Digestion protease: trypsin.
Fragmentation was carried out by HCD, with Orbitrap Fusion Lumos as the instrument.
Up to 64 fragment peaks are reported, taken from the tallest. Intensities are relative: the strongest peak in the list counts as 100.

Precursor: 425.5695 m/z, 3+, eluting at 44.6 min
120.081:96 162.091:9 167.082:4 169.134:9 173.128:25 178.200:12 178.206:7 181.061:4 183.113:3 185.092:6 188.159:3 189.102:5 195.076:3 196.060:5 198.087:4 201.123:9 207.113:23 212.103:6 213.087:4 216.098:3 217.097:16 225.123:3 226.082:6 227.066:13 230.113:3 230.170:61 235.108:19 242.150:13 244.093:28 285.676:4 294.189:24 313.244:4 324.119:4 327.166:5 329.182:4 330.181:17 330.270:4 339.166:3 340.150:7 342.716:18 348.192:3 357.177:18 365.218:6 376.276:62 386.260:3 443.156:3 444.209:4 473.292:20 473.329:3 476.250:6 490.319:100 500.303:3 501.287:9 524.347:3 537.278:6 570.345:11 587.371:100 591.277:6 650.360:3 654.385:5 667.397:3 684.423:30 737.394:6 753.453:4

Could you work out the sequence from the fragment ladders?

Neutral precursor mass: 1273.687 Da, from m/z 425.5695 at charge 3+.

y ladder, read from the C-terminal end, beginning with water plus a proton (19.018):
y1 376.276: +357.258 = K(+229.16)
y2 490.319: +114.043 = N
y3 587.371: +97.052 = P
y4 684.423: +97.052 = P
Going from the last y ion to the whole peptide (MH+): 590.27 = an open gap

b series, reading in from the N-terminus, initial value a proton (1.007):
b2 235.108: +234.101 = perhaps A + Y, or F + S, or H + P (order unknown)
b3 348.192: +113.084 = L/I
b4 476.250: +128.058 = Q
b5 591.277: +115.027 = D

Combined: [234.101]LQDPPNK(+229.16). These steps give only the mass of each gap. Any L could be I.

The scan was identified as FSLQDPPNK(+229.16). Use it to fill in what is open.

FS weighs 234.100, for the gap of 234.101.
Calculated mass 1273.687 Da; observed 1273.687 Da.

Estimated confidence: 99%
Fragment annotation:
- y1 +K(+229.16), 376.276
- y2 +N, 490.319
- y3 +P, 587.371
- y3++, 294.189
- y4 +P, 684.423
- y4++, 342.716
- b2 +FS, 235.108
- b3 +L, 348.192
- b4 +Q, 476.250
- b5 +D, 591.277
- y2-NH3, 473.292
- y3-NH3, 570.345
- y3-NH3++, 285.676
- y4-NH3, 667.397
- b2-H2O, 217.097
- b3-H2O, 330.181
- a2, 207.113
- int(SL-CO), 173.128
- int(SL-H2O), 183.113
- int(DP-CO), 185.092
- int(SL), 201.123
- int(PN), 212.103
- int(DP), 213.087
- int(QD-CO), 216.098
- int(LQ), 242.150
- int(QD), 244.093
- int(SLQ), 329.182
- int(LQD), 357.177
- int(SLQD), 444.209
- immonium F, 120.081
- cleaved tag, 230.170